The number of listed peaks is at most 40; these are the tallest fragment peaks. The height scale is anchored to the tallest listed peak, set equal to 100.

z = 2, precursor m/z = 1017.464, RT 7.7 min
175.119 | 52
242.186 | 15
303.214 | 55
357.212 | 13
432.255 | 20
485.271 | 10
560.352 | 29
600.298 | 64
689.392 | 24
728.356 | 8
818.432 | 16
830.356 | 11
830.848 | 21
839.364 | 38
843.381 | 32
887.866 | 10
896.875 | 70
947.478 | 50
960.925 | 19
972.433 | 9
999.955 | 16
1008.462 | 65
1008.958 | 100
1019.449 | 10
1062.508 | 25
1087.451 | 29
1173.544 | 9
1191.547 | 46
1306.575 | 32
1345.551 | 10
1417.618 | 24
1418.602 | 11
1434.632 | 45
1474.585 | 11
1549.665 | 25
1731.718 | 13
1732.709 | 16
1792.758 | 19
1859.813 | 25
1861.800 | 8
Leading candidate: LKDQDQDEDEEEKEKR, probability 99%
Calculated monoisotopic mass: 2032.9185 Da | Share of listed intensity explained: 95% | Backbone bonds with an ion: 15 of 15 | Protein: General transcription factor IIF subunit 1 (GTF2F1, P35269) | Residues: 182-197 | Protein's organism: Homo sapiens
Matched peaks:
175.119 → y1
242.186 → b2
303.214 → y2
357.212 → b3
432.255 → y3
485.271 → b4
560.352 → y4
600.298 → b5
689.392 → y5
728.356 → b6
818.432 → y6
830.356 → y13-H2O²⁺
830.848 → y13-NH3²⁺
839.364 → y13²⁺
843.381 → b7
887.866 → y14-H2O²⁺
896.875 → y14²⁺
947.478 → y7
960.925 → y15²⁺
972.433 → b8
1008.462 → parent-H2O²⁺
1008.958 → parent-NH3²⁺
1062.508 → y8
1087.451 → b9
1173.544 → y9-H2O
1191.547 → y9
1306.575 → y10
1417.618 → y11-NH3
1434.632 → y11
1474.585 → b12
1549.665 → y12
1731.718 → b14
1732.709 → b14 13C
1792.758 → y14
1859.813 → b15

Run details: organism=Homo sapiens. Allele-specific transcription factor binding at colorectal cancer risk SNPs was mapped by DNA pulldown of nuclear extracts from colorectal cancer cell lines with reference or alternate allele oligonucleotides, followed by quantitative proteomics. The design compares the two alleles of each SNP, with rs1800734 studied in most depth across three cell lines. Recorded for this sample: strain: LoVo. Enzyme used for proteolysis: trypsin. Fragmentation mode: HCD.